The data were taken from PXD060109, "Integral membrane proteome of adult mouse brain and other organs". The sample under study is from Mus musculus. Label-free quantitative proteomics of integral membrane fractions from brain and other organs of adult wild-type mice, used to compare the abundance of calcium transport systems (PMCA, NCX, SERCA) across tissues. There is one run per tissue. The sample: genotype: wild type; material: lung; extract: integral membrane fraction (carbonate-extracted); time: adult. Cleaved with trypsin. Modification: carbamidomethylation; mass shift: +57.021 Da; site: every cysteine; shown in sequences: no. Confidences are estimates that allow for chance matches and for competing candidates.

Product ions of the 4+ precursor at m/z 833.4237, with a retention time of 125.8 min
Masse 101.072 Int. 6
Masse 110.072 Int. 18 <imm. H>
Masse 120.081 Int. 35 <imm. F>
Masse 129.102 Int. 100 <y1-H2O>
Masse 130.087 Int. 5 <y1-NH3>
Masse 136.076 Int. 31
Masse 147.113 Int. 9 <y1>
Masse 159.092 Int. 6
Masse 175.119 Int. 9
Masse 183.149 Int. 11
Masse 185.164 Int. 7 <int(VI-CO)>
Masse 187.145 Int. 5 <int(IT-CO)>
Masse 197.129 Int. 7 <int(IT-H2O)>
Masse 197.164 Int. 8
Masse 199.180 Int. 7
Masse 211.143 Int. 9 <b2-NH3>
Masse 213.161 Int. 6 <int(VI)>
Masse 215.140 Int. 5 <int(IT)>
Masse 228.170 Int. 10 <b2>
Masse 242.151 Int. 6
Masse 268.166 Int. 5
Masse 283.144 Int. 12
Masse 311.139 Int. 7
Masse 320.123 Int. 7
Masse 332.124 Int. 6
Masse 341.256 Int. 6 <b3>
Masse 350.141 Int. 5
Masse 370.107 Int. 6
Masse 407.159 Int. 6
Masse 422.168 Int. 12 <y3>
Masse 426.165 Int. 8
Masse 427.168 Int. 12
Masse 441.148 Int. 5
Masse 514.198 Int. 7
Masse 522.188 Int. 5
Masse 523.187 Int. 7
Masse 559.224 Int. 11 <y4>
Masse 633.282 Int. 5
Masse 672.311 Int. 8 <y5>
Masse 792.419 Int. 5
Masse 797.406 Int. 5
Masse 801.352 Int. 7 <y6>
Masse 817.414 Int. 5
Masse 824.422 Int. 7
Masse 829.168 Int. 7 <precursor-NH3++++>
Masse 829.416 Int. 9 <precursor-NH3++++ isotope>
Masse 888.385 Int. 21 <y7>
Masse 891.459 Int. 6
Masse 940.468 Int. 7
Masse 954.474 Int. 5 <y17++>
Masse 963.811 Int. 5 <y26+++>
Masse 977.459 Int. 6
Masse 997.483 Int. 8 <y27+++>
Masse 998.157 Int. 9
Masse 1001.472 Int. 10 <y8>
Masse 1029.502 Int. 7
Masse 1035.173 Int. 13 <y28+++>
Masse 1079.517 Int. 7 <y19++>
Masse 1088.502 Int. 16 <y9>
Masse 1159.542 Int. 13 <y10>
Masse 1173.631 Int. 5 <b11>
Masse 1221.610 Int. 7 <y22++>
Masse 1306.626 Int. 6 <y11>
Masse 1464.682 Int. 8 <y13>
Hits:
1. KVITAFNDGLNHLDSLKGTFASLSELHCDK, 99%
Chemical formula: C146H232N40O47S
Precursor error: -1.7 ppm
Share of listed intensity explained: 62%
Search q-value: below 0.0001
Neutral mass: 3329.666 Da
Order taken from the database: K1-V2, A5-D8, G9-N11, H12-L13, D14-K17, G18-T19, C28-D29